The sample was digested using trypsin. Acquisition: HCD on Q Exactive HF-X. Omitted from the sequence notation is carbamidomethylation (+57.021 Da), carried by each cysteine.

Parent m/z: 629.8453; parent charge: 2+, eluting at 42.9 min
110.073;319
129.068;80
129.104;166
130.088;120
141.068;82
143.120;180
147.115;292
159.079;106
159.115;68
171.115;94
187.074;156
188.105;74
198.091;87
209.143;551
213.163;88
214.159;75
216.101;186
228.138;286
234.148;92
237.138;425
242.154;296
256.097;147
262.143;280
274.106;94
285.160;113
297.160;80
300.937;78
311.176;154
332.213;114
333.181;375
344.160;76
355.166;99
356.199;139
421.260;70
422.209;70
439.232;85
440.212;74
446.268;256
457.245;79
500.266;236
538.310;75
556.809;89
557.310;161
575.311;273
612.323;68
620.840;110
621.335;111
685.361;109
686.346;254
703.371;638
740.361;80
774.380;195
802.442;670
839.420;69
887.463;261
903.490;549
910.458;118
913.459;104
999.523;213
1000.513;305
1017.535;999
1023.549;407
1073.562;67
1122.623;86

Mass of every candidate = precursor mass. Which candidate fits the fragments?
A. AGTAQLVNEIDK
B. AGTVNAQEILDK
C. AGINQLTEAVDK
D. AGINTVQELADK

Best fit: D
Totals of matched b and y ions: 3 for A, 3 for B, 7 for C and 13 for D.

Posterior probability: 0.99
Fragment ions: b2 = 129.068 | y1-H2O = 129.104 | y1-NH3 = 130.088 | int GI-CO = 143.120 | y1 = 147.115 | int AD-CO = 159.079 | int GI = 171.115 | int AD = 187.074 | int NT-CO = 188.105 | int NT-H2O = 198.091 | a3 = 214.159 | int NT = 216.101 | int IN = 228.138 | b3 = 242.154 | y2 = 262.143 | int GIN = 285.160 | y3 = 333.181 | b4 = 356.199 | b5-H2O = 439.232 | y4 = 446.268 | b5 = 457.245 | y9-H2O++ = 500.266 | b6-H2O = 538.310 | y10-H2O++ = 556.809 | y5 = 575.311 | precursor-H2O++ = 620.840 | precursor-NH3++ = 621.335 | y6-H2O = 685.361 | y6-NH3 = 686.346 | y6 = 703.371 | y7 = 802.442 | y8 = 903.490 | y9-H2O = 999.523 | y9-NH3 = 1000.513 | y9 = 1017.535
Likely co-fragmented peptide: HVLAVYDDLSK (2+, m/z 630.35): y2 = 234.148 | b2 = 237.138 | b4 = 421.260 | y6 = 740.361 | b8 = 913.459 | y9 = 1023.549 | y10 = 1122.623